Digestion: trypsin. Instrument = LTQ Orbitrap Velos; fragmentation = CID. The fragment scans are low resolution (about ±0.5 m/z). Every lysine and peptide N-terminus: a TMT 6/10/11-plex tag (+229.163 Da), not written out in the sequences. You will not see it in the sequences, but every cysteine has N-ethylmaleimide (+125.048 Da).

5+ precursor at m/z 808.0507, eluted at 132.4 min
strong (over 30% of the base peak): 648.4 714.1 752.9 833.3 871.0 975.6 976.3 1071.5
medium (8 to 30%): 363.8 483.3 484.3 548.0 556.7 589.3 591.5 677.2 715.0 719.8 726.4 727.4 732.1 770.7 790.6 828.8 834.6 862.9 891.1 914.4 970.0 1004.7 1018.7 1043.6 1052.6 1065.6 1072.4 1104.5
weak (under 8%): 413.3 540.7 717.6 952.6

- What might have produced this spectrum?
  LMDHVGTEPSMKEDQVIQLMNTIFSKK
Confidence: confident, 99%

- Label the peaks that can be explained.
  b4++ 363.8, b5++ 413.3, y5++ 540.7, b8++ 556.7, b3 589.3, y6++ 591.5, y7++ 648.4, b14+++ 677.2, b15+++ 719.8, b4 726.4, b4 isotope 727.4, b16+++ 752.9, y9++ 770.7, b17+++ 790.6, b18+++ 833.3, y10++ 834.6, b19+++ 871.0, y11++ 891.1, y17+++ or b20+++ 914.4, b21+++ 952.6, y19+++ 975.6, y13++ 1004.7, y21+++ 1052.6, y22+++ 1071.5, y23+++ 1104.5